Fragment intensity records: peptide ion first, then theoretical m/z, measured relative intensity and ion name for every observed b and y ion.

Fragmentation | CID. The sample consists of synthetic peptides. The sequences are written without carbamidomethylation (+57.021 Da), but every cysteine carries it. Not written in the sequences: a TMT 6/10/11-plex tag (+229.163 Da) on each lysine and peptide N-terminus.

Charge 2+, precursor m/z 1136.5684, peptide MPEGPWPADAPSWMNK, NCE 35
361.211 8 b1
376.276 10 y1
458.263 1 b2
490.319 7 y2
587.306 16 b3
589.297 1 y8 2+
621.359 7 y3
624.816 2 y9 2+
644.328 8 b4
673.342 6 y10 2+
741.380 3 b5
766.382 1 y11 2+
807.438 7 y4
843.419 8 y13 2+
894.471 7 y5
907.940 2 y14 2+
927.460 19 b6
956.467 55 y15 2+
991.523 42 y6
1024.512 4 b7
1062.560 100 y7
1095.549 11 b8
1177.587 9 y8
1210.576 72 b9
1248.624 3 y9
1281.614 10 b10
1345.677 40 y10
1378.666 2 b11
1465.698 1 b12
1531.756 2 y11
1628.809 4 y12
1685.831 11 y13
1782.818 2 b14
1814.873 1 y14
1896.861 4 b15
1911.926 9 y15

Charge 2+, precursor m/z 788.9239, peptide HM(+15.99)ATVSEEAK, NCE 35
367.229 43 b1
376.276 81 y1
446.253 10 y6 2+
447.313 100 y2
514.265 57 b2
532.295 14 y8 2+
576.355 76 y3
585.302 5 b3
601.290 14 b9 2+
686.349 29 b4
705.398 48 y4
792.430 33 y5
872.450 38 b6
891.498 48 y6
992.546 57 y7
1001.492 24 b7
1063.583 81 y8
1130.535 71 b8
1201.572 19 b9
1210.619 43 y9

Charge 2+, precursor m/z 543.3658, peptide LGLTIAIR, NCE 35
175.119 26 y1
236.666 1 y4 2+
287.190 3 y5 2+
288.203 10 y2
343.254 33 b1
343.732 7 y6 2+
359.240 11 y3
372.242 4 y7 2+
400.276 16 b2
472.324 32 y4
513.360 37 b3
573.372 16 y5
614.407 36 b4
686.456 12 y6
727.492 49 b5
743.477 78 y7
798.529 100 b6
911.613 44 b7

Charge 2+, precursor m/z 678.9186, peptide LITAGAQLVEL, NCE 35
261.145 20 y2
343.254 25 b1
360.213 10 y3
456.338 20 b2
473.297 25 y4
557.386 65 b3
601.356 20 y5
628.423 35 b4
729.414 5 y7
756.482 25 b6
800.451 5 y8
884.540 50 b7
901.499 15 y9
997.624 35 b8
1014.583 25 y10
1096.693 100 b9
1225.735 5 b10

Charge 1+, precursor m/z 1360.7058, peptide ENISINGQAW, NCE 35
473.256 12 b2
575.257 1 y5
586.340 21 b3
673.372 24 b4
786.456 28 b5
900.499 33 b6
957.520 17 b7
1002.500 2 y9
1085.579 84 b8
1156.616 100 b9